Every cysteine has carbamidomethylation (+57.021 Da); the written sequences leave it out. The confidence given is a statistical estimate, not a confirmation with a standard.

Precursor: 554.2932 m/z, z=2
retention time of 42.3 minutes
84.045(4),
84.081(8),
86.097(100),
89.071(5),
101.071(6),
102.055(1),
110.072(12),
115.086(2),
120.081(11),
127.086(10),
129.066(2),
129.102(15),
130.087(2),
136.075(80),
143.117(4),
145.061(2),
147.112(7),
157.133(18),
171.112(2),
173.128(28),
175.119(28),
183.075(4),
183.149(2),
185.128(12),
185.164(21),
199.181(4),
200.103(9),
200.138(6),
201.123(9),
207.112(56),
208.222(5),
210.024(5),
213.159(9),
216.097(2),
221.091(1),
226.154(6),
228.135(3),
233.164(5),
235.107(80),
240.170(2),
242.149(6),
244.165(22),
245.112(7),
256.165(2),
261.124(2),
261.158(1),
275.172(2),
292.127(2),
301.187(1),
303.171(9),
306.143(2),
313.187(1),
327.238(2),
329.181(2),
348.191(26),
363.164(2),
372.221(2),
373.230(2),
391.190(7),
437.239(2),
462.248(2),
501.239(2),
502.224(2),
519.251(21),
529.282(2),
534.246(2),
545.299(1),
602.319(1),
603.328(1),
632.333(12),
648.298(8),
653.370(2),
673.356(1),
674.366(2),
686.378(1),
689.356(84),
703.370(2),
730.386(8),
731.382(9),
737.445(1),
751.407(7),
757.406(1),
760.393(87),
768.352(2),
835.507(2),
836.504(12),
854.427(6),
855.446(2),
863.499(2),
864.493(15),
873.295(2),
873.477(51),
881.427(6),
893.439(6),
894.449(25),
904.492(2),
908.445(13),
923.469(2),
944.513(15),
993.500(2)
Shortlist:
1. YALAGIQTDR | 99%
Molecular formula: C48H78N14O16; Monoisotopic mass: 1106.5720 Da; Species: Amycolatopsis mediterranei; Order not shown by the fragments: T8-D9
Assignments: 175.119 y1 +R | 391.190 y3 +TD | 519.251 y4 +Q | 632.333 y5 +I | 689.356 y6 +G | 760.393 y7 +A | 873.477 y8 +L | 437.239 y8(2+) | 944.513 y9 +A | 235.107 b2 +YA | 348.191 b3 +L | 501.239 y4-H2O | 502.224 y4-NH3 | 207.112 a2 | 129.066 int. AG | 143.117 int. GI-CO | 157.133 int. AL-CO | 171.112 int. GI | 185.128 int. AL | 242.149 int. IQ | 256.165 int. ALA | 313.187 int. ALAG | 84.045 immonium Q-NH3 | 86.097 immonium L/I | 101.071 immonium Q | 136.075 immonium Y

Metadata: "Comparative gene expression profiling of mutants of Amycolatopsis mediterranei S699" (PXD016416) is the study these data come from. The sample is from Amycolatopsis mediterranei S699. Sample details: material: cells. Digestion of the proteins employed trypsin. Mass spectrometer used: Q Exactive.